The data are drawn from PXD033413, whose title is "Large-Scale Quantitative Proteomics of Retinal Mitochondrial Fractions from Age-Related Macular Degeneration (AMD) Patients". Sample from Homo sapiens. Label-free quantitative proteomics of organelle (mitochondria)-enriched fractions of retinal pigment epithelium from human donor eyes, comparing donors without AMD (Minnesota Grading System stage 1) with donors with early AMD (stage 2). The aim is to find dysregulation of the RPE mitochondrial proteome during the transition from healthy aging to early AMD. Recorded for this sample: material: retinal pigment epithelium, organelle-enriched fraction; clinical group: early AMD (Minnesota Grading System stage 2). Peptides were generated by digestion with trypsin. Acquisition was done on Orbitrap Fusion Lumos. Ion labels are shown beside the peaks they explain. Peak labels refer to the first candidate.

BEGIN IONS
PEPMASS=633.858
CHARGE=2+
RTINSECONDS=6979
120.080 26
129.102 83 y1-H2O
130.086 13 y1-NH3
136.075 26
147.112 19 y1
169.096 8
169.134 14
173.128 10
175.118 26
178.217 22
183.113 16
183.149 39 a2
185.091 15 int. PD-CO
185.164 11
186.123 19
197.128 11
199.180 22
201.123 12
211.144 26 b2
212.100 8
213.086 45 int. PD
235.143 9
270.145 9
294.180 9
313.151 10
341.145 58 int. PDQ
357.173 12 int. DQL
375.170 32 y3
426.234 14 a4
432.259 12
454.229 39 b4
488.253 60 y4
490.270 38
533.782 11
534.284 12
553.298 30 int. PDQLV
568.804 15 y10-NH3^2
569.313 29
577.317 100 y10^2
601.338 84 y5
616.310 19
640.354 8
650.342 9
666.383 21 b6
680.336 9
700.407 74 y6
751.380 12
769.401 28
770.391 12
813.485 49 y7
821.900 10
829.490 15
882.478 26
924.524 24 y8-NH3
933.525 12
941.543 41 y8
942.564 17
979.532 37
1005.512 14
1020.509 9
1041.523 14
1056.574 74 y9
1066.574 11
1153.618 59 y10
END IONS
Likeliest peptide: IPDQLVILD[-18.0106]MK, fairly high
Theoretical neutral mass: 1265.7053 Da
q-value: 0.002